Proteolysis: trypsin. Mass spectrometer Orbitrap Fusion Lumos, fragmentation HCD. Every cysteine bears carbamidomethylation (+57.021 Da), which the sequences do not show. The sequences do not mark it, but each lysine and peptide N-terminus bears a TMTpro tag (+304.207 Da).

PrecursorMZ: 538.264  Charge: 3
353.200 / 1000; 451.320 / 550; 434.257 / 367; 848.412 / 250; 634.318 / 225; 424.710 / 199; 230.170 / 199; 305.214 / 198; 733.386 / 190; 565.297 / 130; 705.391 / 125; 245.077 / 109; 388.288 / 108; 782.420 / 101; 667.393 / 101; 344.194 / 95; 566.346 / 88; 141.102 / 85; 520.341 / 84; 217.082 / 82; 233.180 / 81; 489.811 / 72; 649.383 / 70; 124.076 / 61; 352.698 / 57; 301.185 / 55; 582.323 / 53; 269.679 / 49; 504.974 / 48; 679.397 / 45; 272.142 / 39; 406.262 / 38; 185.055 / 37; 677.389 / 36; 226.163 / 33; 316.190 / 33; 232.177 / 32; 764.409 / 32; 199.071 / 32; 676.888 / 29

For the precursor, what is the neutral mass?
It comes to 1611.770 Da, via (m/z − 1.00728) × 3.

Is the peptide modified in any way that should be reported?
Yes - phosphorylation on S3.

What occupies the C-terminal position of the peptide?
Lysine, K.

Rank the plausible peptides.
1. EMS[Phospho]VDESK (confidence 99%)

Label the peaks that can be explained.
y1+	451.32
y1++	226.16
y2++	269.68
y3+	667.39
y4+	782.42
b1+	434.26
b2+	565.30
y2-H2O+	520.34
y3-H2O+	649.38
y4-H2O+	764.41
b3-H3PO4+	634.32
b4-H3PO4+	733.39
b5-H3PO4+	848.41
a1+	406.26
int ES-H2O	199.07
int ES	217.08
int DE	245.08
cleaved tag	305.21

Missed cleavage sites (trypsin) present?
No.

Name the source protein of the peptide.
Leiomodin-1 (Lmod1, Q8BVA4), residues 83 to 90.

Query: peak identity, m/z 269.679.
The m/z 269.679 peak is y2++, meaning the last 2 residues (SK), charge 2+.